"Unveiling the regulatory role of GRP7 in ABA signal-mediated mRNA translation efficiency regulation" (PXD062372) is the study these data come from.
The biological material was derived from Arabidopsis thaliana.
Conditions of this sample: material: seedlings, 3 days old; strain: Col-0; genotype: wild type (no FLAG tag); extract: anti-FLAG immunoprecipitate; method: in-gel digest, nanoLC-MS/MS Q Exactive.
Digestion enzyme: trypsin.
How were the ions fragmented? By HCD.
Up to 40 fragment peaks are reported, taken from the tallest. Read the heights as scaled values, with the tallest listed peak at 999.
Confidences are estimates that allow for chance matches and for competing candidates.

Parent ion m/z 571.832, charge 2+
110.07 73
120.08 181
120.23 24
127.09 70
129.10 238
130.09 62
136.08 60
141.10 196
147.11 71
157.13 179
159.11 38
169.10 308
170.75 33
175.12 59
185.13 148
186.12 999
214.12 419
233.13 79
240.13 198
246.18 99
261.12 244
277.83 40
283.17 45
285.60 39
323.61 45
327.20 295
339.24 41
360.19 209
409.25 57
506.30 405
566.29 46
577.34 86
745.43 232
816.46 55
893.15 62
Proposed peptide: NVLAPAAPYVK 0.99
Calculated mass: 1141.6495 Da
Neutral mass: 1141.649 Da
Stretches of unproven order: N1-V2, P5-A6
Annotated peaks:
y1 +K: 147.11
y2 +V: 246.18
y3 +Y: 409.25
y4 +P: 506.30
y5 +A: 577.34
y7 +PA: 745.43
y8 +A: 816.46
b2 +NV: 214.12
b3 +L: 327.20
y1-H2O: 129.10
y1-NH3: 130.09
a2: 186.12
int. AP-CO: 141.10
int. LA-CO: 157.13
int. AP: 169.10
int. LA: 185.13
int. PY-CO: 233.13
int. APA: 240.13
int. PY: 261.12
int. PYV: 360.19
imm(Y): 136.08